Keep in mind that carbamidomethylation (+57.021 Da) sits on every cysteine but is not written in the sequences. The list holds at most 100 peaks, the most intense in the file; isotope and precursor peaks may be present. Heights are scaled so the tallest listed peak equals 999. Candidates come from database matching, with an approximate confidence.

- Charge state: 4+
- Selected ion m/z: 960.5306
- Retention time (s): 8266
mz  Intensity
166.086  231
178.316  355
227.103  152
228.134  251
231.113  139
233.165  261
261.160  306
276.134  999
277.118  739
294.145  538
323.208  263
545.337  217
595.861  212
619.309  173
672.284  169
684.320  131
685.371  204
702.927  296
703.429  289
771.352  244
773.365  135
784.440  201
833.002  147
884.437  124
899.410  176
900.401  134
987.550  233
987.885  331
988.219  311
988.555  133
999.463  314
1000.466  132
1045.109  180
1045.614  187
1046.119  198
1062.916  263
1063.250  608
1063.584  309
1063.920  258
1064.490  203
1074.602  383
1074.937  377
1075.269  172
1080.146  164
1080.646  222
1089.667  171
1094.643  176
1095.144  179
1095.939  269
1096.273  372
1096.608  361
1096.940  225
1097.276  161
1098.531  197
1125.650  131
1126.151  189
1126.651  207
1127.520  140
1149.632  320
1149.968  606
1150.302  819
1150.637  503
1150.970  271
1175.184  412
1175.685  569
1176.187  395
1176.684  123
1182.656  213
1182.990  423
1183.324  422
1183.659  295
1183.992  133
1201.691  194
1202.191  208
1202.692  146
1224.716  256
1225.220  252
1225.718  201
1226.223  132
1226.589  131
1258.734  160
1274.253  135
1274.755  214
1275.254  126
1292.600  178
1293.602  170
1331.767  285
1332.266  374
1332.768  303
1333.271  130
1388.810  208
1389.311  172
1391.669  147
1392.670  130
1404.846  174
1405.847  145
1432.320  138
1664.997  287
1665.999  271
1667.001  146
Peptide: IFPPKPKDVLTITLTPKVTCVVVDISKDDPEVQF
Confidence: 90%
Elemental formula: C177H288N40O52S
Theoretical neutral mass: 3838.0842 Da
Share of listed intensity explained: 52%
Bond coverage: 12 of 33
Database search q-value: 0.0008
Neutral mass: 3838.093 Da
Order not fixed by the main ion series: I1-F2, P3-T15, P16-C20, S26-D29, P30-E31
Fragment ions:
m/z 166.086: y1
m/z 233.165: a2
m/z 261.160: b2
m/z 276.134: y2-H2O
m/z 277.118: y2-NH3
m/z 294.145: y2
m/z 323.208: internal-PPK
m/z 619.309: y5
m/z 685.371: internal-PKVTCV
m/z 833.002: b15^2+
m/z 1064.490: y9
m/z 1125.650: b20^2+
m/z 1126.151: b20^2+ isotope
m/z 1126.651: b20^2+ 2nd isotope
m/z 1149.632: b31^3+
m/z 1149.968: b31^3+ isotope
m/z 1150.302: b31^3+ 2nd isotope
m/z 1150.637: b31^3+ 3rd isotope
m/z 1175.184: b21^2+
m/z 1175.685: b21^2+ isotope
m/z 1176.187: b21^2+ 2nd isotope
m/z 1176.684: b21^2+ 3rd isotope
m/z 1182.656: b32^3+
m/z 1182.990: b32^3+ isotope
m/z 1183.324: b32^3+ 2nd isotope
m/z 1183.659: b32^3+ 3rd isotope
m/z 1224.716: b22^2+
m/z 1225.220: b22^2+ isotope
m/z 1225.718: b22^2+ 2nd isotope
m/z 1226.223: b22^2+ 3rd isotope
m/z 1274.253: b23^2+
m/z 1274.755: b23^2+ isotope
m/z 1275.254: b23^2+ 2nd isotope
m/z 1292.600: y11
m/z 1293.602: y11 isotope
m/z 1331.767: b24^2+
m/z 1332.266: b24^2+ isotope
m/z 1332.768: b24^2+ 2nd isotope
m/z 1333.271: b24^2+ 3rd isotope
m/z 1391.669: y12
m/z 1392.670: y12 isotope
m/z 1664.997: b15
m/z 1665.999: b15 isotope
m/z 1667.001: b15 2nd isotope

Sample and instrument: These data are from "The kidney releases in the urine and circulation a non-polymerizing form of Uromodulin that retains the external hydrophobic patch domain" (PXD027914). The sample comes from Homo sapiens. Immunoprecipitation with anti-THP+EHP antibody; urea denaturation, TCEP reduction, chloroacetamide alkylation, PNGase F deglycosylation, trypsin/LysC or chymotrypsin digestion, C18 cleanup; Orbitrap Fusion Lumos (CID or EThcD) or Exploris 480 with FAIMS. Sample details: method: Orbitrap Fusion Lumos, chymotrypsin digest, EThcD. Enzymatic digestion was performed using chymotrypsin. Precursor fragmentation: HCD.